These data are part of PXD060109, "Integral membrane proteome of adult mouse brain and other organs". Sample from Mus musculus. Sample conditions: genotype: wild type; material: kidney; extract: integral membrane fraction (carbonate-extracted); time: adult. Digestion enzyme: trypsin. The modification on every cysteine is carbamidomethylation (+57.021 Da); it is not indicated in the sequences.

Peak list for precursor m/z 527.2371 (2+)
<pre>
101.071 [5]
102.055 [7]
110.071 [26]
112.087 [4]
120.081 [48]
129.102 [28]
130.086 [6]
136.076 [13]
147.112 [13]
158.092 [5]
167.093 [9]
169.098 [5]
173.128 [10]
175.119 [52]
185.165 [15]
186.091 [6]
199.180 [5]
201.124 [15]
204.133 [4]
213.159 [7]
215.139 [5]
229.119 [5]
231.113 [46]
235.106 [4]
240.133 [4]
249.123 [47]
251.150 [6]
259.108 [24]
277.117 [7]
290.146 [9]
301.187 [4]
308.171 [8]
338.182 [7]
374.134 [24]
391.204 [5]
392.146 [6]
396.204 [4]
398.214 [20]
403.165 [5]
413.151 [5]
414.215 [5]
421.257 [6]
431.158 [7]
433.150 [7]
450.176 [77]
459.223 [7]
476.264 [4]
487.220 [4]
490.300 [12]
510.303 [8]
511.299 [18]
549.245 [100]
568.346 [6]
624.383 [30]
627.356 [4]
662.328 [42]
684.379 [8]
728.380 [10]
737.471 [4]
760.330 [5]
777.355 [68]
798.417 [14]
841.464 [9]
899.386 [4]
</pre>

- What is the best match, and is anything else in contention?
  EFDLVCDR
Reliability: 99%
Also possible: none

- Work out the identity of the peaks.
  a1 at 102.055, R-17 immonium at 112.087, F immonium at 120.081, y1-17 at 158.092, y1 at 175.119, int DL-28 at 201.124, int DL at 229.119, a2 at 249.123, b2-18 at 259.108, b2 at 277.117, y2 at 290.146, b3-18 at 374.134, b3 at 392.146, y3-17 at 433.150, y3 at 450.176, b4-18 at 487.220, y4 at 549.245, y5 at 662.328, y6-17 at 760.330, y6 at 777.355
Probably co-isolated: VLLCGPIGPK/2 at m/z 527.31, with y1 at 147.112, b2 at 213.159, y3 at 301.187, y6 at 568.346, y7 at 728.380, y8 at 841.464